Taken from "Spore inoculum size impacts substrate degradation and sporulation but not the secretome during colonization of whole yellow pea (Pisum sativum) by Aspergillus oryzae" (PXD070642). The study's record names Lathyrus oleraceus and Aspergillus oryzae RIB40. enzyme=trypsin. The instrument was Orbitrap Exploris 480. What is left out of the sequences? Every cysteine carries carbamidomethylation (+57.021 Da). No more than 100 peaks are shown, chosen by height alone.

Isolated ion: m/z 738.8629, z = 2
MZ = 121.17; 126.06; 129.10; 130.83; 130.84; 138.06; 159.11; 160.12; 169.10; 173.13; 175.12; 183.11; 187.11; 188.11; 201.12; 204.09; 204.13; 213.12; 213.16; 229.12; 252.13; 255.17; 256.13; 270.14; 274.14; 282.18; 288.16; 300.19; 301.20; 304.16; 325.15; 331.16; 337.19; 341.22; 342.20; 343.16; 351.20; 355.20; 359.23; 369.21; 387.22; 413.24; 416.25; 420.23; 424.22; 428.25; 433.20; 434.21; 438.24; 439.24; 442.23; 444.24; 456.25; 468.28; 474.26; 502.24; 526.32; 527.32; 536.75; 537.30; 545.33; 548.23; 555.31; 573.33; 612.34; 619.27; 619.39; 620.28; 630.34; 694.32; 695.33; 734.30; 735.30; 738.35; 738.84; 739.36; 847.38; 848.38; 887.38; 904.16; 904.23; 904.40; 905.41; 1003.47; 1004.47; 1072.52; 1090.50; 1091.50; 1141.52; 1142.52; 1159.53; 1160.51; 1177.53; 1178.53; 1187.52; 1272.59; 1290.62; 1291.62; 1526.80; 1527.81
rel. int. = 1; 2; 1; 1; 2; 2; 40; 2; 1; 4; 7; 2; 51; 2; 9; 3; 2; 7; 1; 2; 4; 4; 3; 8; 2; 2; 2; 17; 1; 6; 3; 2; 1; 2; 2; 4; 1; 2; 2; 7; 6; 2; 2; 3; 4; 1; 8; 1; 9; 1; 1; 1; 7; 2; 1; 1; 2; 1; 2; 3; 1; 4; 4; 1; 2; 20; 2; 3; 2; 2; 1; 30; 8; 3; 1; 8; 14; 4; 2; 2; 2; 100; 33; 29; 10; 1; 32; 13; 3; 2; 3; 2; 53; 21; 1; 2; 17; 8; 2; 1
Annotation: 175.12 [y1+ +R], 304.16 [y2+ +E], 433.20 [y3+ +E], 548.23 [y4+ +D], 619.27 [y5+ +A], 734.30 [y6+ +D], 847.38 [y7+ +I], 904.40 [y8+ +G], 1003.47 [y9+ +V], 502.24 [y9++], 1090.50 [y10+ +S], 1177.53 [y11+ +S], 1290.62 [y12+ +L], 187.11 [b2+ +SV], 300.19 [b3+ +L], 387.22 [b4+ +S], 474.26 [b5+ +S], 573.33 [b6+ +V], 630.34 [b7+ +G], 887.38 [y8-NH3+], 536.75 [y10-H2O++], 1159.53 [y11-H2O+], 1160.51 [y11-NH3+], 169.10 [b2-H2O+], 282.18 [b3-H2O+], 369.21 [b4-H2O+], 456.25 [b5-H2O+], 555.31 [b6-H2O+], 612.34 [b7-H2O+], 159.11 [a2+], 359.23 [a4+], 545.33 [a6+], 173.13 [internal LS-CO], 183.11 [internal LS-H2O], 201.12 [internal LS], 213.16 [internal VL], 229.12 [internal ID], 256.13 [internal SSV-H2O], 270.14 [internal LSS-H2O], 274.14 [internal SSV], 288.16 [internal LSS], 331.16 [internal SSVG], 160.12 [a2+ isotope], 188.11 [b2+ isotope], 301.20 [b3+ isotope], 434.21 [y3+ isotope], 620.28 [y5+ isotope], 735.30 [y6+ isotope], 848.38 [y7+ isotope], 905.41 [y8+ isotope], 1004.47 [y9+ isotope], 1091.50 [y10+ isotope], 1178.53 [y11+ isotope], 1291.62 [y12+ isotope]
Proposed sequence: SVLSSVGIDADEER [99%]
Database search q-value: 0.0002
From protein: DNA, SC011 (AO090011000626, Q2U017)
Residues: 25-38
Taxon: Aspergillus oryzae
Residues whose order the peaks leave open: S1-V2